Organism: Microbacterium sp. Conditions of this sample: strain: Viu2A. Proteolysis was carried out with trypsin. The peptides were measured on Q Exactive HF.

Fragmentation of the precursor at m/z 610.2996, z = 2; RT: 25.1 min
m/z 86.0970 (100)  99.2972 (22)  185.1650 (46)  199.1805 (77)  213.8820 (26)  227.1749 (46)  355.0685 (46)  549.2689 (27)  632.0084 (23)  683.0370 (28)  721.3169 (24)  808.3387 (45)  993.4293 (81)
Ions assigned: immonium L/I = 86.0970, a2 = 199.1805, b2 = 227.1749, y5 = 549.2689, y7 = 721.3169, y8 = 808.3387, y10 = 993.4293
Leading candidate: LLNASGDDGTTR
Estimated confidence: fairly high, 90%
Chemical formula: C48H82N16O21; Calculated monoisotopic mass: 1218.5840 Da; Precursor error: +0.5 ppm; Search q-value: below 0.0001; Precursor neutral mass: 1218.585 Da